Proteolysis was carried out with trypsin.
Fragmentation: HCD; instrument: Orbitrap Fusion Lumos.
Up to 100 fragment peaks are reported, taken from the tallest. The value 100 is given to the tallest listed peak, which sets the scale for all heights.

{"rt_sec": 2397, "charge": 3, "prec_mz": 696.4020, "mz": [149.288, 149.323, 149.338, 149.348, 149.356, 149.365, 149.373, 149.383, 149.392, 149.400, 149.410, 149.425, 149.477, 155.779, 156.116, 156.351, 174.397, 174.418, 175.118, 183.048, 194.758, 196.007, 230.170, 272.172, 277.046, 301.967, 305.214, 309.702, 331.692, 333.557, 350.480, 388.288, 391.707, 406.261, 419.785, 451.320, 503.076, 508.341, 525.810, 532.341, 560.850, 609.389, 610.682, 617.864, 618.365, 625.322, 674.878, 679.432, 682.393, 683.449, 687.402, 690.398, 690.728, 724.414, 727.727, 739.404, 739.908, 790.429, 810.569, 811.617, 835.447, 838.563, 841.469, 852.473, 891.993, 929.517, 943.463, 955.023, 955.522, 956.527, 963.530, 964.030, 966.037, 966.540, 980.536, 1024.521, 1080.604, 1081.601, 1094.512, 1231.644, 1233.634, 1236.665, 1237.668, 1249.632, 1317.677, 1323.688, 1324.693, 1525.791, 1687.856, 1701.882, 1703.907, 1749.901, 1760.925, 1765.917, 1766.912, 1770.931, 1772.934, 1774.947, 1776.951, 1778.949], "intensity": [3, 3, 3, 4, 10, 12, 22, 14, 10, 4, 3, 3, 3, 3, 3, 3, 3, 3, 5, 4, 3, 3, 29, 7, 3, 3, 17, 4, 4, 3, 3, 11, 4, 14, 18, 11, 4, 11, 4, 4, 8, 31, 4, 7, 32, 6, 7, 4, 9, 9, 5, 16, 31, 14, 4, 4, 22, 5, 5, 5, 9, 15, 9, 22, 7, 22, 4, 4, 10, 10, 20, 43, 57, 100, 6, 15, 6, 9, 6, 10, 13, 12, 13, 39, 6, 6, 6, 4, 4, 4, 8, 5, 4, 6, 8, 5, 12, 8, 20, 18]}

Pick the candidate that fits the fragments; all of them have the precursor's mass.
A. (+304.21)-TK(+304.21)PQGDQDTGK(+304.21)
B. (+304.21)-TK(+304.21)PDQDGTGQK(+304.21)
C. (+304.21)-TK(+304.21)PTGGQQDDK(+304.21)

(+304.21)-TK(+304.21)PQGDQDTGK(+304.21), candidate A. Count of matched b and y ions: 18 for A, 7 for B and 7 for C.

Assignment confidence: 0.99
Annotated peaks: y9 1249.632 | b6^2 618.365 | prec-NH3^3 690.728 | y3 609.389 | y5 852.473 | b8^2 739.908 | b2^2 419.785 | cleaved tag 305.214 | prec-H2O^3 690.398 | b2 838.563 | y7 1024.521 | b1 406.261 | y4 724.414 | y2 508.341 | y1 451.320 | y5-NH3 835.447 | y10^2 841.469 | b7^2 682.393 | b5^2 560.850 | y9^2 625.322 | b9^2 790.429 | a2 810.569 | b4^2 532.341